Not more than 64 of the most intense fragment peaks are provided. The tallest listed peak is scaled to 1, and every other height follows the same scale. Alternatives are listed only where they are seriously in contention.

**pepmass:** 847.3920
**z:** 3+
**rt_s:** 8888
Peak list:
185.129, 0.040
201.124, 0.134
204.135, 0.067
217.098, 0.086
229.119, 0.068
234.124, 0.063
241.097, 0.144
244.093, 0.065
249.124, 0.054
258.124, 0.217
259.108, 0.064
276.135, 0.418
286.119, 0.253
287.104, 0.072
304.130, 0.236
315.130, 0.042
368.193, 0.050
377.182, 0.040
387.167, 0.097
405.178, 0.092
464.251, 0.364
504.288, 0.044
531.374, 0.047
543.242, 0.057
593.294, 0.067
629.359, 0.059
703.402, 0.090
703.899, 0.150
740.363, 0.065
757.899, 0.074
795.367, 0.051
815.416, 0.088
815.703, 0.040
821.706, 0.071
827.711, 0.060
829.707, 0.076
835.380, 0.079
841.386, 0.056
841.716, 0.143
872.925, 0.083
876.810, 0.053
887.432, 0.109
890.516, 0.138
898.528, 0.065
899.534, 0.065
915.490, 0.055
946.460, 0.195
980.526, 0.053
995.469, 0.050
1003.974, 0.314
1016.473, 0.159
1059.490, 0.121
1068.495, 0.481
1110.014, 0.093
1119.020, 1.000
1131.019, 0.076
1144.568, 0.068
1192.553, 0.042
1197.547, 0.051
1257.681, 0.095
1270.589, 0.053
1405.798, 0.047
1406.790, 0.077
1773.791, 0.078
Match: [Acetyl]-NFTEDFDDEKLKEFFEPYGK
Chance of being right: 75%
Other possibilities: another sequence or form [25%]
Precursor neutral mass: 2539.154 Da
Ions assigned: 204.135 = y2, 464.251 = y4, 593.294 = y5, 740.363 = y6, 887.432 = y7, 1016.473 = y8, 1144.568 = y9, 757.899 = y12^2, 815.416 = y13^2, 872.925 = y14^2, 946.460 = y15^2, 1003.974 = y16^2, 1068.495 = y17^2, 1119.020 = y18^2, 1192.553 = y19^2, 795.367 = y19^3, 304.130 = b2, 405.178 = b3, 995.469 = y16-NH3^2, 1059.490 = y17-H2O^2, 1110.014 = y18-H2O^2, 286.119 = b2-H2O, 287.104 = b2-NH3, 387.167 = b3-H2O, 276.135 = a2, 377.182 = a3, 841.386 = prec-H2O^3, 841.716 = prec-NH3^3, 249.124 = internal FT

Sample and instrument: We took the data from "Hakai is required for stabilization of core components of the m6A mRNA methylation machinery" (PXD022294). The material is from Drosophila melanogaster. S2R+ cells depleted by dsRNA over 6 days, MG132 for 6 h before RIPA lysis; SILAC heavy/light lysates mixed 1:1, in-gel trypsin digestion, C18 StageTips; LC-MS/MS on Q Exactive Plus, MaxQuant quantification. Conditions of this sample: strain: S2R+; material: cells; silac mix: Hakai knockdown (heavy) vs lacZ control knockdown (light), forward. Proteolysis was carried out with trypsin. Acquired on Q Exactive Plus with HCD.